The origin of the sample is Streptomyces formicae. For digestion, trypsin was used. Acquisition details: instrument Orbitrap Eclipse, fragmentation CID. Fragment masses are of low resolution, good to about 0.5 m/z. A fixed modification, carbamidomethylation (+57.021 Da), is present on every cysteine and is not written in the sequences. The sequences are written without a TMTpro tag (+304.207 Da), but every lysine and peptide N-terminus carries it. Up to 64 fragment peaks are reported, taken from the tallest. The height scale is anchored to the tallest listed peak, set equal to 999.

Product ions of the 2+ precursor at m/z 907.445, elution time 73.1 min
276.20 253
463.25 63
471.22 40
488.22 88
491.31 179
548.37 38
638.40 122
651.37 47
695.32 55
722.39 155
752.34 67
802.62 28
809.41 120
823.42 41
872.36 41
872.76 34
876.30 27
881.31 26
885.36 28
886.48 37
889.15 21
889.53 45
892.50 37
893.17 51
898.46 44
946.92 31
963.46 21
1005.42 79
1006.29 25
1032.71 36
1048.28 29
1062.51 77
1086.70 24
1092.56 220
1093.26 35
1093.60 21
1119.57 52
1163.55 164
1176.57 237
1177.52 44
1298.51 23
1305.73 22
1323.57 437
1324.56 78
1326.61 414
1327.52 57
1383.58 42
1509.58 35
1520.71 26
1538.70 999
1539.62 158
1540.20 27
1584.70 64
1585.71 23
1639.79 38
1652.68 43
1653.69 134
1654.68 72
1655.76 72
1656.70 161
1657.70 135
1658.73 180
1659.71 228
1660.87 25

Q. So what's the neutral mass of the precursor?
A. 1812.875 Da. Working: subtract the proton mass 1.00728 from the m/z, then multiply by 2.

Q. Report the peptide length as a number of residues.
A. 14 residues in total.

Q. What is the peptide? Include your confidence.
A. WFGGGPGEAYPDTR
Match confidence: very strong

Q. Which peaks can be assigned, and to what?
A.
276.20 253 y2
463.25 63 a1
471.22 40 y4-NH3
488.22 88 y4
491.31 179 b1
548.37 38 unknown
638.40 122 b2
651.37 47 y5
695.32 55 b3
722.39 155 y6
752.34 67 b4
802.62 28 unknown
809.41 120 b5
823.42 41 unknown
872.36 41 unknown
872.76 34 unknown
876.30 27 unknown
881.31 26 unknown
885.36 28 unknown
886.48 37 unknown
889.15 21 unknown
889.53 45 unknown
892.50 37 unknown
893.17 51 unknown
898.46 44 parent-H2O++
946.92 31 unknown
963.46 21 b7
1005.42 79 y9
1006.29 25 y9 M+1
1032.71 36 unknown
1048.28 29 unknown
1062.51 77 y10
1086.70 24 unknown
1092.56 220 b8
1093.26 35 unknown
1093.60 21 unknown
1119.57 52 y11
1163.55 164 b9
1176.57 237 y12
1177.52 44 y12 M+1
1298.51 23 unknown
1305.73 22 unknown
1323.57 437 y13
1324.56 78 y13 M+1
1326.61 414 b10
1327.52 57 b10 M+1
1383.58 42 unknown
1509.58 35 unknown
1520.71 26 b12-H2O
1538.70 999 b12
1539.62 158 b12 M+1
1540.20 27 unknown
1584.70 64 unknown
1585.71 23 unknown
1639.79 38 b13
1652.68 43 unknown
1653.69 134 unknown
1654.68 72 unknown
1655.76 72 unknown
1656.70 161 unknown
1657.70 135 unknown
1658.73 180 unknown
1659.71 228 unknown
1660.87 25 unknown

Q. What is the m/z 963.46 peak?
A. m/z: 963.46 | Ion: b7 | Description: the first 7 residues (WFGGGPG), charge 1+

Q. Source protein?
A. Beta-galactosidase (KY5_6360c, A0A291QIJ0), residues 829 to 842.